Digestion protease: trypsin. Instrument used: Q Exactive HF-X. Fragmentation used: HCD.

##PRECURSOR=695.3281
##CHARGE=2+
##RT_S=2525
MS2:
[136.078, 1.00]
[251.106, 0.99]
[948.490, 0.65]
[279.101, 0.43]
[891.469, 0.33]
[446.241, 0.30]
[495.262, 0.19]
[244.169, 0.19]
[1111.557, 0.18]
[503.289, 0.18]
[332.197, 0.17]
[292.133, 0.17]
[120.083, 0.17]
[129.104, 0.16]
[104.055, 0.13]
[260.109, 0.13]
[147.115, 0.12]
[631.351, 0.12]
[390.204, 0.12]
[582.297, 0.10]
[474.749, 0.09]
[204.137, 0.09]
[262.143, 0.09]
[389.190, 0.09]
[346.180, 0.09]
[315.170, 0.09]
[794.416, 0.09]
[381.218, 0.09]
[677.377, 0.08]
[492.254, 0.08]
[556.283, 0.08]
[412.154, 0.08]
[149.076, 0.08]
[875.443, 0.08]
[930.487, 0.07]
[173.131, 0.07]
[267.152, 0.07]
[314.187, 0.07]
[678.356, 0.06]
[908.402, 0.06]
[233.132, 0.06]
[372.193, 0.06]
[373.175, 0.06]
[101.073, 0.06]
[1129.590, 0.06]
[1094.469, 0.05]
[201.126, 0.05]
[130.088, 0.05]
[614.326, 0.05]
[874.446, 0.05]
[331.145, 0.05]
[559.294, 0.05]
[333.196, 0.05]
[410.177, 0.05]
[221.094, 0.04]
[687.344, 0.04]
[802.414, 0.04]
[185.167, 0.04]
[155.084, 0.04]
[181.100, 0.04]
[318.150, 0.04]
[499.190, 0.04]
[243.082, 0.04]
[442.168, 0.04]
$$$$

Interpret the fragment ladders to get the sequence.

The uncharged mass of the precursor at m/z 695.3281 (2+) is 1388.642 Da.

y series read C-terminus first; origin at water plus a proton (19.018):
y1 147.115: +128.097 = K
y2 262.143: +115.028 = D
y3 390.204: +128.061 = Q
y4 503.289: +113.085 = L/I
y5 631.351: +128.062 = Q
y6 794.416: +163.065 = Y
y7 891.469: +97.053 = P
y8 948.490: +57.021 = G
y9 1111.557: +163.067 = Y
Whole peptide (MH+) minus the last y ion: 278.09 = a gap that could be D + Y, or F + M, or M + M(+15.99)

b series | from N-terminus | start H+ (1.007):
b2 279.101: +278.094 = a gap that could be D + Y, or F + M, or M + M(+15.99)
b3 442.168: +163.067 = Y
b4 499.190: +57.022 = G

So far the sequence reads [278.094]YGPYQLQDK, with masses in place of the unread parts. L stands for leucine or isoleucine, which have the same mass.

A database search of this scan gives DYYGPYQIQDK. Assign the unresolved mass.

The gap of 278.094 is DY, calculated 278.090.
The peptide's calculated mass is 1388.625 Da.

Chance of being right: 99%
Interpreted peaks: 101.07 = imm. Q; 129.10 = y1-H2O; 130.09 = y1-NH3; 136.08 = imm. Y; 147.12 = y1; 155.08 = int(GP); 221.09 = int(YG); 251.11 = a2; 262.14 = y2; 279.10 = b2; 292.13 = int(YQ); 318.15 = int(YGP); 372.19 = y3-H2O; 373.18 = y3-NH3; 389.19 = int(PYQ); 390.20 = y3; 442.17 = b3; 446.24 = y7²⁺; 474.75 = y8²⁺; 499.19 = b4; 503.29 = y4; 556.28 = y9²⁺; 614.33 = y5-NH3; 631.35 = y5; 794.42 = y6; 874.45 = y7-NH3; 891.47 = y7; 930.49 = y8-H2O; 948.49 = y8; 1111.56 = y9